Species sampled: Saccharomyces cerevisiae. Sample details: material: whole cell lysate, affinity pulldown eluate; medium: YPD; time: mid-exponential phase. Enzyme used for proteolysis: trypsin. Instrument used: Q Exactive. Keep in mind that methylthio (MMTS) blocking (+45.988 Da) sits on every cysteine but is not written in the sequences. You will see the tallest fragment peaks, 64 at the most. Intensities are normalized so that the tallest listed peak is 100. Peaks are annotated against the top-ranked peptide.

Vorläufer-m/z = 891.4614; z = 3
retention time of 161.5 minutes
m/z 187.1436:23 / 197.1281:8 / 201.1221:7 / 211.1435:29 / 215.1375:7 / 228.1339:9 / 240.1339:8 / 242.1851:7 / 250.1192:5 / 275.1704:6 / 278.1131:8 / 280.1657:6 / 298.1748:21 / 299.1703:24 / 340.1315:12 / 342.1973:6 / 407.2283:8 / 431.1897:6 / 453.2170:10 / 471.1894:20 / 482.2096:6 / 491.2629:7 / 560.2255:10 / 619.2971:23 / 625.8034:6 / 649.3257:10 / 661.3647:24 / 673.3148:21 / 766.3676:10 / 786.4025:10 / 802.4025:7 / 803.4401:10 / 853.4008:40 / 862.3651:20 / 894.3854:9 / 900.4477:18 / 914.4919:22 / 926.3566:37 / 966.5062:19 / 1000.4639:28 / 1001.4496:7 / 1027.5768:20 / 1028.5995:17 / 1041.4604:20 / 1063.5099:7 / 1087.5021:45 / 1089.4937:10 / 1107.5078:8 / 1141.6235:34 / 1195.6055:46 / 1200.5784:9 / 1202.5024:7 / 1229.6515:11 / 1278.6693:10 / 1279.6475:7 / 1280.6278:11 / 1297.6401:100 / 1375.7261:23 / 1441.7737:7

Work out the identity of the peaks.
b4-NH3++: 197.13
int. LS: 201.12
int. IP: 211.14
int. IN: 228.13
b2: 242.19
int. NY-CO: 250.12
y2: 275.17
int. NY: 278.11
int. PLS-H2O: 280.17
int. PLS: 298.17
int. PAFD: 431.19
y5: 619.30
y11++: 649.33
int. PAFDEL: 673.31
y6: 766.37
y7: 853.40
b8: 914.49
y8: 1000.46
b9: 1027.58
y9: 1087.50
b10: 1141.62
y10: 1200.58
y11-H2O: 1279.65
y11-NH3: 1280.63
y11: 1297.64
b12: 1375.73

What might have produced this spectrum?
KIPAFDELINYAPLSFSFTNEQK
Assignment confidence: near certain

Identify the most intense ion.
The ion observed at m/z 1297.6401 is y11. It represents the last 11 residues (PLSFSFTNEQK), charge 1+.

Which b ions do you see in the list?
b2, b8, b9, b10 and b12.

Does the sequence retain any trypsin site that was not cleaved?
Cleavage was missed after K1, for a total of 1.

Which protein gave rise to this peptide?
Vacuolar membrane protease (PFF1, P38244), residues 943 to 965.